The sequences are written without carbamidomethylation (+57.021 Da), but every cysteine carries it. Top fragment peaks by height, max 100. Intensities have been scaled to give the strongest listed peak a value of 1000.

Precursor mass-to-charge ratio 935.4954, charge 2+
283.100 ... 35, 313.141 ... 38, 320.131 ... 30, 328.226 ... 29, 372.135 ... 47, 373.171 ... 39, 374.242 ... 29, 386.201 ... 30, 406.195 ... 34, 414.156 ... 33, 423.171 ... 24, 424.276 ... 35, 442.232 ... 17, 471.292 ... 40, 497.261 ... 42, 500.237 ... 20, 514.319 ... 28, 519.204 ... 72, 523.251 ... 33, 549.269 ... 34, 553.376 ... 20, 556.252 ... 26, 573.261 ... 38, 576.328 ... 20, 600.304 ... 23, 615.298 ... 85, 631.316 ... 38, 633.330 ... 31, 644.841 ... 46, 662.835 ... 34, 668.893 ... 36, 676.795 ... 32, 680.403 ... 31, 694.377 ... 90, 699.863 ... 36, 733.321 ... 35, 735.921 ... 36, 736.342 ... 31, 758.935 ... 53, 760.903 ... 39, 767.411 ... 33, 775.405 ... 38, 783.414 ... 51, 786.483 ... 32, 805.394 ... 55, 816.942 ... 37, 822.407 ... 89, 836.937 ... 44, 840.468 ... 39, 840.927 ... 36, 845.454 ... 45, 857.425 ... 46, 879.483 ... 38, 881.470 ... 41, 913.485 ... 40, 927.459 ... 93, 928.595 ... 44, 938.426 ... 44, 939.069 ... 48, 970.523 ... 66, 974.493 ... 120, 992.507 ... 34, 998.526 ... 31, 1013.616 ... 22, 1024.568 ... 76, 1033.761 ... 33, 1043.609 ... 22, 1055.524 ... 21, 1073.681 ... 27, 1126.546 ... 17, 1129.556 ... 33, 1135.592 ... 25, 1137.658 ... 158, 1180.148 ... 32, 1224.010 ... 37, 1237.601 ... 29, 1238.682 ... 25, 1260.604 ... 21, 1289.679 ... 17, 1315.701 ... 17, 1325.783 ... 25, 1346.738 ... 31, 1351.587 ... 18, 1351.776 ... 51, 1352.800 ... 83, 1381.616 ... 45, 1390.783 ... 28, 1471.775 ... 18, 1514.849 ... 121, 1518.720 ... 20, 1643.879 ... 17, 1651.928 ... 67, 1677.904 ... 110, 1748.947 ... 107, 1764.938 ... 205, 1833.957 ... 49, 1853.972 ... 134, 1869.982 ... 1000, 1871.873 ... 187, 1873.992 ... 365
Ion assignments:
519.20: y4
822.41: y13++
553.38: b5
1024.57: b9
1137.66: b10 +L
1351.78: b11 +K[hydroxyisobutyryl]
1514.85: b12 +Y
1677.90: b13 +Y
1764.94: b14 +S
1055.52: y8-H2O
1869.98: prec
Shortlist:
- ILKPTDENLLK[hydroxyisobutyryl]YYSS - probable
Modified residues: hydroxyisobutyrylation on K11
Chemical formula: C86H136N18O28
Calculated mass: 1868.9771 Da
Bond coverage: 8 of 14
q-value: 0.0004
Protein's organism: Mus musculus
Residues whose order the peaks leave open: K3-T5, D6-L9

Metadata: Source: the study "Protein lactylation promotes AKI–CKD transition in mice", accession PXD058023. Origin (species): Mus musculus. Conditions of this sample: material: kidney. Enzyme used for proteolysis: trypsin. The mass spectrometer used for acquisition was timsTOF Pro. Charge deconvolution was applied to those fragments whose charge was readable.